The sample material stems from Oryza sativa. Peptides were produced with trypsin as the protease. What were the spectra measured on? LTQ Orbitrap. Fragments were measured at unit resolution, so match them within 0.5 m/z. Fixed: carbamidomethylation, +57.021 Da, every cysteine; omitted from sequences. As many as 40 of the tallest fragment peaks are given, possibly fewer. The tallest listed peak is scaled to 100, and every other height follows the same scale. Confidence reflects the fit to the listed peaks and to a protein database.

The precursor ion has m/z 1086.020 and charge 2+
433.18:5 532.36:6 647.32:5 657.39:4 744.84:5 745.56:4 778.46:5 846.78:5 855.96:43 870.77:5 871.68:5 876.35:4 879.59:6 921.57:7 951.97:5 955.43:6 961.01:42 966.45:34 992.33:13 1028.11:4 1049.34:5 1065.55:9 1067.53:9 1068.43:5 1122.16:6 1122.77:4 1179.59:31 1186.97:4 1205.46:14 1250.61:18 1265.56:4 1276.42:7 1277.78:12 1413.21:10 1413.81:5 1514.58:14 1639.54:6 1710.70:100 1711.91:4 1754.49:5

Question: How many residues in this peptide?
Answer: Residue count: 20.

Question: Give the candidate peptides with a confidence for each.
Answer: YSPIPVTYAGGVSTMDDLER (prob. 99%)

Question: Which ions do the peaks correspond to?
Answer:
433.18	a4
532.36	y4
647.32	y5
657.39	b6
778.46	y6
855.96	y16^2
879.59	y7
921.57	b8
951.97	y18-18^2
961.01	y18^2
966.45	y8
992.33	b9
1049.34	b10
1065.55	y9
1179.59	y11
1205.46	b12
1250.61	y12
1413.81	y13
1514.58	y14
1710.70	y16

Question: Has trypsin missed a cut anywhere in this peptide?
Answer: No, none.